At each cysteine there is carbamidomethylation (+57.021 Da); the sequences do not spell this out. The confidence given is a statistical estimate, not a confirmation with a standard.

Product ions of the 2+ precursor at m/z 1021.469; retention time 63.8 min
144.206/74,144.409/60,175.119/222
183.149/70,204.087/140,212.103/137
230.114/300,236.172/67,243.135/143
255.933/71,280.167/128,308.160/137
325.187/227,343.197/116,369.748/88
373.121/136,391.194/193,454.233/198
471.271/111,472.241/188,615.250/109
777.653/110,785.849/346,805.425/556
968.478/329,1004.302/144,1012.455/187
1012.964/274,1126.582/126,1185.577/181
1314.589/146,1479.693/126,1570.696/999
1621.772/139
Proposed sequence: QTLEPCDTEYPAFVSER [0.90]
Elemental formula: C88H132N22O32S; Calculated monoisotopic mass: 2040.9099 Da; Intensity explained: 69%; Organism: Mus musculus; Order taken from the database: Q1-T2, P5-E9, P11-V14, S15-E16
Identified fragments: {"1570.696": "y13", "805.425": "y7", "785.849": "y13²⁺", "968.478": "y8", "230.114": "b2", "1012.964": "precursor-NH3²⁺", "325.187": "b3-H2O", "175.119": "y1", "454.233": "b4-H2O", "391.194": "y3", "472.241": "b4", "1012.455": "precursor-H2O²⁺", "243.135": "int LE", "212.103": "b2-H2O", "373.121": "int PCD", "343.197": "b3"}

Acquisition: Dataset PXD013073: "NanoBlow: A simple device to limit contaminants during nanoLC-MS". Material from Mus musculus was analysed. Conditions of this sample: material: brain tryptic digest; dose: 100 ng peptide injected. Digested with trypsin. Spectra from Q Exactive, fragmentation method HCD.